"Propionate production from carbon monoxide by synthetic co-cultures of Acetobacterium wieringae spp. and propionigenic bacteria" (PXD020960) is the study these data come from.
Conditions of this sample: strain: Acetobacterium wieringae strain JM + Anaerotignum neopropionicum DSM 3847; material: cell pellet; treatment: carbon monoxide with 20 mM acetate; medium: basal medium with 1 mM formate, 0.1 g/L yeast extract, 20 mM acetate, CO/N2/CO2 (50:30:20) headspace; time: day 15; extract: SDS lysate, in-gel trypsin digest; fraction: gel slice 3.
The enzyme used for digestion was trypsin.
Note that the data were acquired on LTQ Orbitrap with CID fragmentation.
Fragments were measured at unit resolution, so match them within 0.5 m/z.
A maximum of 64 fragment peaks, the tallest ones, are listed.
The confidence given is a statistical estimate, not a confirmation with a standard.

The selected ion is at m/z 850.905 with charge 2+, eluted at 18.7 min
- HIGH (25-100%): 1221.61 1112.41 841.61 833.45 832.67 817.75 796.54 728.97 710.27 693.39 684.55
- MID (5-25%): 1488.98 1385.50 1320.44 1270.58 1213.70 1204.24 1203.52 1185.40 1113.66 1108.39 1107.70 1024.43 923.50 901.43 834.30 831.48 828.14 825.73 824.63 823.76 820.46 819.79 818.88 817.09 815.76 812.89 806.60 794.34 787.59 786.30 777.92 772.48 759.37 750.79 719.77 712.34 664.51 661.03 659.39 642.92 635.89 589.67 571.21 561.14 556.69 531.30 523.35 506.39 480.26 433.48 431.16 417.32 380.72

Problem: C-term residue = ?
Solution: Residue: lysine (K).

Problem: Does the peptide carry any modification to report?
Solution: Yes, the peptide carries cyclisation to pyroglutamate on the N-terminus and carbamidomethylation on C13.

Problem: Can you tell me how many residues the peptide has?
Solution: It contains 17 residues.

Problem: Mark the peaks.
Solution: {"433.48": "y4+", "1107.70": "y11+", "1221.61": "y12+", "1320.44": "y13+", "661.03": "y13++", "710.27": "y14++", "480.26": "b5+", "923.50": "b10+", "1108.39": "b12+", "1203.52": "y12-H2O+", "664.51": "y6+ or b7-NH3+", "841.61": "precursor-H2O++"}

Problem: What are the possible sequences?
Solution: (pyro)-QAVVVNSGNANAC(cam)TGQK
Est. probability: 99%

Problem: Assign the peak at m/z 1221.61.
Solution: Ion y12+ is the peak at m/z 1221.61: the last 12 residues (NSGNANACTGQK), charge 1+.

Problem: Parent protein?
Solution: Arginine biosynthesis bifunctional protein ArgJ (argJ, A0ABY6HDT3, Acetobacterium wieringae), residues 70 to 86.

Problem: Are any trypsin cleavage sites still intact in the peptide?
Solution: Missed sites: 0.

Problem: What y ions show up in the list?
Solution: y4, y11, y12, y13 and y14.